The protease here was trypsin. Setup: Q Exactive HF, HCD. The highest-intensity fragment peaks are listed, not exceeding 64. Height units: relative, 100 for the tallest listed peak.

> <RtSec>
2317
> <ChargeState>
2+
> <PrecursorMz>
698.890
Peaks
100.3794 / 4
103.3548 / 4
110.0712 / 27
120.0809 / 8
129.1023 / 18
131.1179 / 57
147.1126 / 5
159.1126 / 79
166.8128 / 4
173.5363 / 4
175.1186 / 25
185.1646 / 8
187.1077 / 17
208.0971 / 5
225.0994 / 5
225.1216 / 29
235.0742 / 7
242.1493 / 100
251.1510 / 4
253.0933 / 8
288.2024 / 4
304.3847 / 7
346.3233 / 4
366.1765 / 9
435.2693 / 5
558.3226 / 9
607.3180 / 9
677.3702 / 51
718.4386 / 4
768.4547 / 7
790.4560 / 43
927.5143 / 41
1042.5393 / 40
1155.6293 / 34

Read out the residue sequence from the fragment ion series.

At charge 2+, a precursor m/z of 698.890 gives a neutral mass of 1395.765 Da.

With water plus a proton (19.018) as the starting point, the y ladder from the C-terminus reads:
y1 175.1186: +156.1008 = R
y2 288.2024: +113.0838 = L/I
y3 435.2693: +147.0669 = F
y5 677.3702: +242.1009 = a mass that would fit N + Q
y6 790.4560: +113.0858 = L/I
y7 927.5143: +137.0583 = H
y8 1042.5393: +115.0250 = D
y9 1155.6293: +113.0900 = L/I
Last y ion to whole peptide (MH+): 241.14 = a mass that would fit L/I + Q

b series, read from the N-terminus, starting from a proton (1.007):
b2 242.1493: +241.1420 = a mass that would fit L/I + Q
b(n) 607.3180: +365.1687 = a stretch of undetermined residues

The steps fix [241.1420]LDHL[242.1009]FLR, where a mass stands for residues that they leave open. Leu and Ile weigh the same, so both are written L.

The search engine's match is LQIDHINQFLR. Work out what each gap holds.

Gap 241.1420 -> LQ (241.143)
Gap 242.1009 -> NQ (242.102)
Its calculated mass is 1395.762 Da, and the precursor gives 1395.765.

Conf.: 99%
Annotation:
242.15 → b2
677.37 → y5
790.46 → y6
927.51 → y7
1042.54 → y8
1155.63 → y9
225.12 → b2-17
110.07 → imm(H)
175.12 → y1
366.18 → IDH internal
607.32 → b5
120.08 → imm(F)
253.09 → DH internal
225.10 → DH-28 internal
435.27 → y3
288.20 → y2
251.15 → HI internal